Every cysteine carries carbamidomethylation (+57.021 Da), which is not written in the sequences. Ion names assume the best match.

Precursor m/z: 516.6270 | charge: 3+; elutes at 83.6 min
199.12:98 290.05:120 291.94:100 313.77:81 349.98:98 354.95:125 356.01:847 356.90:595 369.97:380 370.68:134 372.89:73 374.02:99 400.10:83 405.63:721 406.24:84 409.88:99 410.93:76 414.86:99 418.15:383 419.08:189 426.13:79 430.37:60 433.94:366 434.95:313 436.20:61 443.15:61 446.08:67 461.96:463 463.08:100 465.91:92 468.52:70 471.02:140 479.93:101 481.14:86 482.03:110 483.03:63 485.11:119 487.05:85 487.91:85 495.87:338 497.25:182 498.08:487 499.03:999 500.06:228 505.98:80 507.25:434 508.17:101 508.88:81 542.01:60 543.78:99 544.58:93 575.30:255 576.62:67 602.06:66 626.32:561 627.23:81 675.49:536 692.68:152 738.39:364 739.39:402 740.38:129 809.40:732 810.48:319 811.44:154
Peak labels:
  575.30 y_5
  738.39 y_6
  809.40 y_7
  461.96 y_8^2+
  497.25 y_9^2+
  675.49 y_12^2+
  199.12 b_2
  626.32 b_6
  739.39 b_7
  370.68 b_7^2+
  406.24 b_8^2+
  543.78 b_10^2+
  627.23 b_6 isotope
  740.38 b_7 isotope
Best match: VVIDQAIAYLDSLK
Estimated confidence: 0.99
Lower-ranked matches: none in contention
PTMs: none
Elemental formula: C71H118N16O22
Explained intensity: 29%
Bond coverage: 7 of 13
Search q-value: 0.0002
Order taken from the database: I3-Q5, D11-K14

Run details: Protease: trypsin. Peptides were fragmented with CID. Fragment tolerance: 0.5 m/z.